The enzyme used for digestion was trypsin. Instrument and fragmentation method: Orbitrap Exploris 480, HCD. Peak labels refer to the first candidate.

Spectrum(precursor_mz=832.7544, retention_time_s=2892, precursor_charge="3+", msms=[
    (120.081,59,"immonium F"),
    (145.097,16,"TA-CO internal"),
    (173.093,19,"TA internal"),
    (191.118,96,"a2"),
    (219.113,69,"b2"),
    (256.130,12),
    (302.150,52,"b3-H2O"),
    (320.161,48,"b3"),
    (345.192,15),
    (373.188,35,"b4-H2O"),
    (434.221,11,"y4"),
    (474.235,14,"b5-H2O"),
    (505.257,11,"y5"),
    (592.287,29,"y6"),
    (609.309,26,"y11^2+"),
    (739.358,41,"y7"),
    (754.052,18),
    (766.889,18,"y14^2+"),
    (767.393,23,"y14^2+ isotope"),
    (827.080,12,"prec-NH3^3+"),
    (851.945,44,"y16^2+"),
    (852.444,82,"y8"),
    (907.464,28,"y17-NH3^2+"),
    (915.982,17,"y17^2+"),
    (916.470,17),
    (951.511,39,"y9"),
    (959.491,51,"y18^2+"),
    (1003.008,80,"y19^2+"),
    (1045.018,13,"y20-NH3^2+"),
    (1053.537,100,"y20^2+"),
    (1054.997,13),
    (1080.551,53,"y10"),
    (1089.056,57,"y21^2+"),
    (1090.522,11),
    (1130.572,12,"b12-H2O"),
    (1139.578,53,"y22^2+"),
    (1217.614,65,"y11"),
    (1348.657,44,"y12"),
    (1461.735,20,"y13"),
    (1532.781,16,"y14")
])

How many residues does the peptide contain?
Residue count: 24.

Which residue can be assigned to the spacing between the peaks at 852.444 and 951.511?
Peak-to-peak difference 99.067; matches valine (V), residue mass 99.068.

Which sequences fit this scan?
AFTATSSQGLALMHEVLFSAAGMR 0.99

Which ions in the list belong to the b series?
b2 and b3.

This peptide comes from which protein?
Pyruvate synthase subunit PorA (porA, Q6LX47, Methanococcus maripaludis), residues 76 to 99.

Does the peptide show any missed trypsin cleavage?
No, none.

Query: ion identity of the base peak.
What appears at m/z 1053.537 is y20^2+, namely the last 20 residues (TSSQGLALMHEVLFSAAGMR), charge 2+.